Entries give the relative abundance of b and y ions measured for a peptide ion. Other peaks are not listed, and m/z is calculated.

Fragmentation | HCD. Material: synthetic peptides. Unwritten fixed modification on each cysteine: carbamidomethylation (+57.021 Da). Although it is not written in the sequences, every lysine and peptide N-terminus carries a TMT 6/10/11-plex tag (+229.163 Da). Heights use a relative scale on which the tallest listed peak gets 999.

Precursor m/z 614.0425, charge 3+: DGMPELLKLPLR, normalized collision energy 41
175.119 999 y1
345.197 260 b1
385.256 460 y3
402.219 290 b2
484.845 40 y6 2+
498.340 140 y4
533.259 629 b3
541.387 150 y7 2+
654.434 310 y9 2+
671.894 490 b8 2+
728.436 240 b9 2+
748.465 180 y11 2+
759.354 440 b5
833.504 110 b11 2+
855.598 80 y5
872.439 190 b6
968.682 100 y6
985.523 110 b7
1307.861 170 y9

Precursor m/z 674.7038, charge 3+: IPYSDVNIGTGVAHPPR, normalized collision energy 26
175.119 180 y1
253.645 80 y4 2+
272.172 80 y2
289.164 50 y5 2+
343.254 400 b1
367.209 50 y7 2+
369.224 879 y3
417.733 80 y8 2+
446.243 220 y9 2+
502.785 120 y10 2+
506.283 210 y4
559.807 100 y11 2+
577.320 260 y5
603.370 150 b3
609.341 80 y12 2+
690.402 130 b4
733.410 270 y7
805.429 839 b5
827.444 320 b14 2+
834.458 250 y8
840.429 190 y16 2+
891.480 999 y9
904.498 300 b6
924.496 150 b16 2+
1004.564 150 y10
1018.541 619 b7
1118.607 110 y11
1131.625 100 b8
1188.646 40 b9
1516.821 50 b13

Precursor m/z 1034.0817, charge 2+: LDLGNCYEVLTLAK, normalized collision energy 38
343.254 290 b1
376.276 619 y1
447.313 430 y2
458.281 999 b2
560.397 200 y3
571.365 160 b3
628.387 110 b4
661.445 230 y4
742.430 110 b5
774.529 140 y5
873.597 70 y6
902.460 110 b6
1002.640 40 y7
1065.524 60 b7
1165.703 30 y8
1194.566 170 b8
1293.635 80 b9
1325.734 10 y9
1406.719 30 b10
1496.798 10 y11
1507.766 10 b11

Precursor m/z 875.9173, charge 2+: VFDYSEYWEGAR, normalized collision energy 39
175.119 709 y1
246.156 50 y2
303.178 749 y3
329.239 769 b1
432.220 120 y4
476.307 180 b2
591.334 999 b3
618.299 130 y5
754.397 170 b4
781.363 350 y6
841.429 210 b5
970.472 470 b6
997.437 130 y8
1133.535 270 b7
1160.501 579 y9
1275.528 120 y10
1319.615 30 b8
1422.596 160 y11

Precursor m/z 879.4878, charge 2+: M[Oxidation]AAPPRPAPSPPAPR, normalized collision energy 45
175.119 420 y1
272.172 420 y2
377.206 60 b1
440.262 100 y4
448.243 60 b2
519.292 100 b8 2+
537.314 549 y5
571.825 70 y11 2+
620.352 340 y12 2+
624.346 50 y6
655.870 100 y13 2+
691.389 230 y14 2+
721.399 290 y7
792.436 90 y8
889.489 999 y9
1239.696 80 y12
1381.770 70 y14

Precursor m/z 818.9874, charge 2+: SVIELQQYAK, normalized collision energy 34
317.202 549 b1
376.276 689 y1
416.271 849 b2
447.313 609 y2
529.355 639 b3
610.376 559 y3
658.397 999 b4
738.435 430 y4
771.481 549 b5
866.493 460 y5
899.540 390 b6
979.577 380 y6
1027.599 310 b7
1108.620 340 y7
1190.662 200 b8
1221.704 270 y8
1261.699 140 b9
1320.772 100 y9